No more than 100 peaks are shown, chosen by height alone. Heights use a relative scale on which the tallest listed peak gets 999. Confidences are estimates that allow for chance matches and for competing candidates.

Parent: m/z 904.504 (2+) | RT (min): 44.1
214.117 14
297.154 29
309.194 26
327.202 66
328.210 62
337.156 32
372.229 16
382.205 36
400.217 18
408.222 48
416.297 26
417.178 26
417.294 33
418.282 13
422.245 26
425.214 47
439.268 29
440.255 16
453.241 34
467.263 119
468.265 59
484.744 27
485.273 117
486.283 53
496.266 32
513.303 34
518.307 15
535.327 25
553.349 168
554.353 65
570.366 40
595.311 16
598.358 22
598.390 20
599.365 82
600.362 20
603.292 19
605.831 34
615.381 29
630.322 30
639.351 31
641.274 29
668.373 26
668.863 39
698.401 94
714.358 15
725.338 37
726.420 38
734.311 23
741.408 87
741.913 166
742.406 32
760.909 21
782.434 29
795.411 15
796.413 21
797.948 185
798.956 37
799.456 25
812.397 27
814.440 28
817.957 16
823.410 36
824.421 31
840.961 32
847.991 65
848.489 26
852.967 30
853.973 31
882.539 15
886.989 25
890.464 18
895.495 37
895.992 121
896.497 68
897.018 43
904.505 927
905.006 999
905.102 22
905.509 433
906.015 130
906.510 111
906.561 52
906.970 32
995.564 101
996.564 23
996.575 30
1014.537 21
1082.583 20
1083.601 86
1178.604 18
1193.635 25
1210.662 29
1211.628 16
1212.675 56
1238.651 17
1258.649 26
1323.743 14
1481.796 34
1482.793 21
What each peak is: 553.349 y5, 995.564 y10, 1082.583 y11 +S, 1210.662 y12 +Q, 605.831 y12^2, 1323.743 y13 +L, 1481.796 y15 +SA, 741.408 y15^2, 797.948 y16^2 +I, 214.117 b2 +NV, 327.202 b3 +I, 485.273 b5 +SA, 598.358 b6 +L, 726.420 b7 +Q, 1193.635 y12-17, 309.194 b3-18, 467.263 b5-18, 796.413 b8-17, 1238.651 b13-17, 895.495 precursor-18^2, 895.992 precursor-17^2, 904.505 precursor^2, 400.217 int. SALQ, 468.265 b5-18 13C, 554.353 y5 13C, 896.497 precursor-17^2 13C, 905.006 precursor^2 13C, 905.509 precursor^2 13C2, 906.015 precursor^2 13C3, 996.564 y10 13C, 996.575 y10 13C, 1482.793 y15 13C
Candidate: NVISALQSGGNTIHGVLK
How sure: very high, 99%
PTMs: none | Explained intensity: 63% | Bonds covered: 7 of 17 | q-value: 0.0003 | Observed mass: 1806.993 Da | Residues the ladder does not order: N1-V2, S4-A5, G9-I13, H14-K18

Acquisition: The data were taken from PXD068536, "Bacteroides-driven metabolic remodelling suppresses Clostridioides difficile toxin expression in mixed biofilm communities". The sample was prepared from Phocaeicola dorei CL02T00C15. Biofilms in SAB+ medium under anaerobic conditions; tryptic digestion; label-free nanoLC (C18 PepSep) coupled to timsTOF Pro in DDA-PASEF mode. Sample details: strain: CL02T00C15; medium: SAB+ broth. Proteolytic enzyme: trypsin. The data come from timsTOF Pro.